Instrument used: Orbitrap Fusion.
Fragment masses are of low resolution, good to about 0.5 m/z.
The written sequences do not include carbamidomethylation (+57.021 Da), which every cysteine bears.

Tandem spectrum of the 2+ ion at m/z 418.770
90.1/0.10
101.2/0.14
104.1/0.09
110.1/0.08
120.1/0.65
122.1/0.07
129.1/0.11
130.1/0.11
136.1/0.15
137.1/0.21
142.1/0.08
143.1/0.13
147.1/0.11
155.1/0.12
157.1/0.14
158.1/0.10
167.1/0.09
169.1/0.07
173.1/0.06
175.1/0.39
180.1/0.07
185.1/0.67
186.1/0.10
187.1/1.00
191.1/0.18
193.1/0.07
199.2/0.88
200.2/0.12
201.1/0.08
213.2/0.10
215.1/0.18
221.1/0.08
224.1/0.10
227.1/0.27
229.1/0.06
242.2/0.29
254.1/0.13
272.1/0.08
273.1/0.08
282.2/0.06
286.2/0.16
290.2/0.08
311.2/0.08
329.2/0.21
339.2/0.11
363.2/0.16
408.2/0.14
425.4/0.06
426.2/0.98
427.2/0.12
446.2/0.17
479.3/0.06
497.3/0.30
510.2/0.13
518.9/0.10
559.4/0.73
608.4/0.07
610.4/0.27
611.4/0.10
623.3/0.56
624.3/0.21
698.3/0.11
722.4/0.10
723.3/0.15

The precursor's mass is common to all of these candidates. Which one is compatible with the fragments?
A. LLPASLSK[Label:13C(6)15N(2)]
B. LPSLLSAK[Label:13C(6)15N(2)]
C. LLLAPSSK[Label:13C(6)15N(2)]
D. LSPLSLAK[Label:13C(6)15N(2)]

Answer: C
Matched b and y ions: 5 for A, 5 for B, 9 for C and 7 for D.

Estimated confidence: confident
Matched peaks: y1 +K[Label:13C(6)15N(2)] at 155.1 | y2 +S at 242.2 | y3 +S at 329.2 | y4 +P at 426.2 | y5 +A at 497.3 | y6 +L at 610.4 | y7 +L at 723.3 | b2 +LL at 227.1 | y1-H2O at 137.1 | y2-H2O at 224.1 | y3-H2O at 311.2 | y4-H2O at 408.2 | y5-H2O at 479.3 | a2 at 199.2 | y4 13C at 427.2 | y6 13C at 611.4